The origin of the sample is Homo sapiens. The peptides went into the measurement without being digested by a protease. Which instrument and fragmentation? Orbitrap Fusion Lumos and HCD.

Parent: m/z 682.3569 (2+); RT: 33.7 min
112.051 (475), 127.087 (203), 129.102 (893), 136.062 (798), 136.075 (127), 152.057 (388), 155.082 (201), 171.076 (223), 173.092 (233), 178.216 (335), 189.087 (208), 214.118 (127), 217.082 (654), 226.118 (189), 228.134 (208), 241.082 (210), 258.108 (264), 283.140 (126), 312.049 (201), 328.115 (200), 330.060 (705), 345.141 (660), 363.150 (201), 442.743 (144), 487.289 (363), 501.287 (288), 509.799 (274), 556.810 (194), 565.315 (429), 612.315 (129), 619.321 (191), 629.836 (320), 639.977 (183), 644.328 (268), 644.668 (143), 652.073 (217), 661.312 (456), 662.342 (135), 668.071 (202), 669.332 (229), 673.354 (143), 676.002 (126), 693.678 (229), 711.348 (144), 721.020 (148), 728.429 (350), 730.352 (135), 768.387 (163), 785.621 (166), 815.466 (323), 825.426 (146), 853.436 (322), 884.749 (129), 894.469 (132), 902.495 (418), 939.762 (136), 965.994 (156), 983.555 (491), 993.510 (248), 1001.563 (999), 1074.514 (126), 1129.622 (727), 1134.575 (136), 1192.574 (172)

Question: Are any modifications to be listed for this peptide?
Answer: None.

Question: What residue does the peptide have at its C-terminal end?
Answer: Serine, S.

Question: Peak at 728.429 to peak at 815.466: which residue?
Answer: Observed 87.037, residue mass 87.032, matched to serine (S).

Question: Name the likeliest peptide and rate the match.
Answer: KTAKDALSSVQES (firm)

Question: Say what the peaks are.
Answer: y2-H2O (217.08); y3-H2O (345.14); y3 (363.15); b9-H2O^2 (442.74); b10^2 (501.29); b11^2 (565.32); b12^2 (629.84); parent-H2O^2 (673.35); b7 (728.43); b8 (815.47); b9 (902.50); b10-H2O (983.56); b10 (1001.56); b11 (1129.62); y11 (1134.58)

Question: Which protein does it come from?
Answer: Apolipoprotein C-III (APOC3, P02656), residues 41 to 53.